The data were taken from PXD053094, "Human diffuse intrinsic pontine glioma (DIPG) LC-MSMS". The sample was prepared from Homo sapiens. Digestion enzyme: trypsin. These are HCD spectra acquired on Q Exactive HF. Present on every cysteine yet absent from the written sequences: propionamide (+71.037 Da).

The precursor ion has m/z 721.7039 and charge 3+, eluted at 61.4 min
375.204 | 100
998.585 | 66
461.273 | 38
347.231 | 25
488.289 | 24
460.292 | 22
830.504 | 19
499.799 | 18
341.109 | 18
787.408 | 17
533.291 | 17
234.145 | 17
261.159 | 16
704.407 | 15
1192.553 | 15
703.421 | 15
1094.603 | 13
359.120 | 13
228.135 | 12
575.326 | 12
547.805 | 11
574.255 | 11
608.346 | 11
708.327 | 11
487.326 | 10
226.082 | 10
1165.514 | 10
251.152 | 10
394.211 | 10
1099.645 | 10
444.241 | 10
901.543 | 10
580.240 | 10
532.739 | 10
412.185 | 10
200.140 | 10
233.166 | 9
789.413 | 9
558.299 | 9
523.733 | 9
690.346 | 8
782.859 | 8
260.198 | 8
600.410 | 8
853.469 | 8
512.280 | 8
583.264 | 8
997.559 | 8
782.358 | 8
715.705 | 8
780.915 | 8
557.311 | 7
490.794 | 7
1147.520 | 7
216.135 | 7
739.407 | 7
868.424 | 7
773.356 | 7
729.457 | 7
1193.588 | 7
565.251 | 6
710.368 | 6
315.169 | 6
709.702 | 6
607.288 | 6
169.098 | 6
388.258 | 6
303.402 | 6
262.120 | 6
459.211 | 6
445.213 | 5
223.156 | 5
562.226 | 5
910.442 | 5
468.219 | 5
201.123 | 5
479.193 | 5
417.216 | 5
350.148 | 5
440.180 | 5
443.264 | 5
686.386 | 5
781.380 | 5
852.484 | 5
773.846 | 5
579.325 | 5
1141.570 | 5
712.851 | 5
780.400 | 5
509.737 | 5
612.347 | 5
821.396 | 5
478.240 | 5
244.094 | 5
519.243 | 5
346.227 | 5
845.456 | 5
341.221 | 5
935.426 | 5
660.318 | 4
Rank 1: ENDVKPDHETPATEIVQLK
Posterior probability: 99%
Modifications: none
Elemental formula: C93H151N25O34
Precursor error: +2.0 ppm
Intensity explained: 36%
From protein: Pleckstrin homology domain-containing family A member 5 (PLEKHA5, Q9HAU0)
Taxon: Homo sapiens
Order not fixed by the main ion series: E1-N2, P6-H8, L18-K19
Peaks accounted for: 998.585 -> y9+ | 830.504 -> y7+ | 499.799 -> y9++ | 341.109 -> b3-H2O+ | 359.120 -> b3+ | 574.255 -> b10-H2O++ | 487.326 -> y4+ | 226.082 -> b2-H2O+ | 1165.514 -> b10+ | 1099.645 -> y10+ | 901.543 -> y8+ | 580.240 -> internal PDHET | 532.739 -> b9++ | 789.413 -> y14++ | 523.733 -> b9-H2O++ | 782.859 -> b14++ M+1 | 260.198 -> y2+ | 600.410 -> y5+ | 853.469 -> y15++ | 583.264 -> b10++ | 782.358 -> b14++ | 715.705 -> parent-H2O+++ | 780.915 -> y14-NH3++ | 490.794 -> y9-H2O++ | 1147.520 -> b10-H2O+ | 773.356 -> b14-H2O++ | 729.457 -> y6+ | 388.258 -> y3+ | 459.211 -> b8-H2O++ | 468.219 -> b8++ | 479.193 -> internal PDHE | 350.148 -> internal PDH | 440.180 -> b4-H2O+ | 773.846 -> b14-NH3++ | 780.400 -> y14-H2O++ | 244.094 -> b2+ | 341.221 -> internal IVQ | 935.426 -> b8+